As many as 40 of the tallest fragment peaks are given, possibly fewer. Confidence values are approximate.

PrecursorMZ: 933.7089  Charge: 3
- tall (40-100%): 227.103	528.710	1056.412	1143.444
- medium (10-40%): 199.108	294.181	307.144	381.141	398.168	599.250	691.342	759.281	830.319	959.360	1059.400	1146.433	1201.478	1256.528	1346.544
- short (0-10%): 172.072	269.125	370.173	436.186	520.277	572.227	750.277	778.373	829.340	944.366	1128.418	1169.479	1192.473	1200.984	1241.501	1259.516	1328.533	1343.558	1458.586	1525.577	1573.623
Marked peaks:
172.072	b(2)
199.108	int PE-28
227.103	int PE
269.125	b(3)
294.181	int PPV
307.144	y(2)
370.173	a(4)
381.141	b(4)-17
398.168	b(4)
436.186	y(3)
520.277	int PEPPV
528.710	y(8)^2+
572.227	y(9)^2+
599.250	y(4)
691.342	b(7)
750.277	int PEAC[+57.0215]YE
759.281	y(5)
778.373	b(8)
830.319	y(6)
959.360	y(7)
1056.412	y(8)
1143.444	y(9)
1169.479	y(21)-64^2+
1192.473	y(21)-18^2+
1201.478	y(21)^2+
1256.528	y(10)
1343.558	y(11)
1458.586	y(12)
1525.577	b(15)-18
1573.623	y(13)
Peptide: GNPEPPVSGEM[+15.9949]DDN[+0.9840]SLSPEAC[+57.0215]YEC[+57.0215]K
Posterior probability: 0.95
PTMs: oxidation on M11, deamidation on N14, carbamidomethylation on C21 and carbamidomethylation on C24
Chemical formula: C113H171N29O48S3
Monoisotopic mass: 2798.0993 Da
Matched intensity: 87%
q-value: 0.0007
Organism: Homo sapiens
Neutral mass: 2798.105 Da
Order not fixed by the main ion series: G1-N2, P5-V7, G9-D12, C24-K25

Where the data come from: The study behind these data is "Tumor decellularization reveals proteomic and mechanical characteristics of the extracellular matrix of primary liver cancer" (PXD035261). Taxonomy: Homo sapiens. The protease here was trypsin. How were the spectra acquired? On Orbitrap Fusion Lumos, using HCD.